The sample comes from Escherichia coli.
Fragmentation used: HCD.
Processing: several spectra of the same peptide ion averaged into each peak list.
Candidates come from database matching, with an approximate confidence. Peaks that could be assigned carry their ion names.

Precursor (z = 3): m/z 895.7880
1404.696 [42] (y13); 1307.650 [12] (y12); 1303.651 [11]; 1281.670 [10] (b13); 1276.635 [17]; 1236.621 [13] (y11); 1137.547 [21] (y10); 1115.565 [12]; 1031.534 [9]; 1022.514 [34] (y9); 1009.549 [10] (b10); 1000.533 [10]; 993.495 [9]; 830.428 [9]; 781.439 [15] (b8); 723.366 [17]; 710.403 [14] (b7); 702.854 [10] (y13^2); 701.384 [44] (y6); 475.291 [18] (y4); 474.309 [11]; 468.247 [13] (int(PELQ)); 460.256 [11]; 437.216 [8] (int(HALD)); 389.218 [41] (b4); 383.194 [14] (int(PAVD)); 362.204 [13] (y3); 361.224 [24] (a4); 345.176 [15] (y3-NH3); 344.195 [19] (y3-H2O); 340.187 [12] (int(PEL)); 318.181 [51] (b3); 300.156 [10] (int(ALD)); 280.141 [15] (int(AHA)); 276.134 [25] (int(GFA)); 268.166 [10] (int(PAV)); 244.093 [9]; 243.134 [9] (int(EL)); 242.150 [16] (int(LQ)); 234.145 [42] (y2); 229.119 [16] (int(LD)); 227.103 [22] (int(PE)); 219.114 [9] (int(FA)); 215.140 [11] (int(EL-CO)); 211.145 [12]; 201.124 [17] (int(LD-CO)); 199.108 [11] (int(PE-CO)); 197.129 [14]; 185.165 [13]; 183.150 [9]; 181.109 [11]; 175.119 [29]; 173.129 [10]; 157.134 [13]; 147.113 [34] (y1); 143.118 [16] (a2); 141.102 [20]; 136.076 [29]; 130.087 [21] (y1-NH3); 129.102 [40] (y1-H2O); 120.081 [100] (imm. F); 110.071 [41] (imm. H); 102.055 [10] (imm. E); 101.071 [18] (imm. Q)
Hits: {"LGFAIAHALDNSAPAVDGIEPELQSK and a sodium ion in place of a proton (+21.982 Da), position not fixed by the fragments": 0.99}
Protein match: NADH-quinone oxidoreductase subunit G (nuoG, P33602) | Species: Escherichia coli